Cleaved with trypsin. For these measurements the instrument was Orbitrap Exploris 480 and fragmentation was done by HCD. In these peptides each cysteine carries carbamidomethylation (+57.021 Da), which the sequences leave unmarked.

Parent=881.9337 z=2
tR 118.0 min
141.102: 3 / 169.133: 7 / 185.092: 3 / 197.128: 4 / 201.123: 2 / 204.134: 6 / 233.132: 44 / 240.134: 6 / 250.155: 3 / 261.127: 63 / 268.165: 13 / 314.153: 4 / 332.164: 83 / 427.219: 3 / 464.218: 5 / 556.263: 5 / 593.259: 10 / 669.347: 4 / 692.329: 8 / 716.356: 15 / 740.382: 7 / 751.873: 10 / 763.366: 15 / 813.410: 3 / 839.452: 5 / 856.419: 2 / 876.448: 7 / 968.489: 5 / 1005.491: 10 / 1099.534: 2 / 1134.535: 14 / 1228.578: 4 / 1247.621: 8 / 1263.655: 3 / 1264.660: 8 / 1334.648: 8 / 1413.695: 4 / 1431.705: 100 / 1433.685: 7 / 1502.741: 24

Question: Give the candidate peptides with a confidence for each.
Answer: M[Oxidation]IAPSLEEIAVEMEGK
P(correct): 99%

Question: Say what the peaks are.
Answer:
- 1431.705: y13
- 332.164: b3
- 261.127: b2
- 233.132: a2
- 1502.741: y14
- 763.366: y7
- 716.356: y13^2+
- 1134.535: y10
- 268.165: b3-64
- 1005.491: y9
- 751.873: y14^2+
- 593.259: y5
- 692.329: y6
- 1247.621: y11
- 1334.648: y12
- 876.448: y8
- 204.134: y2
- 556.263: PSLEE internal
- 464.218: y4
- 197.128: b2-64
- 669.347: PSLEEI internal
- 314.153: b3-18
- 1413.695: y13-18
- 427.219: PSLE internal
- 185.092: PS internal
- 201.123: SL internal

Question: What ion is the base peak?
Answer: The ion observed at m/z 1431.705 is y13. It represents the last 13 residues (PSLEEIAVEMEGK), charge 1+.

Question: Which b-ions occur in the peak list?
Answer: b2 and b3.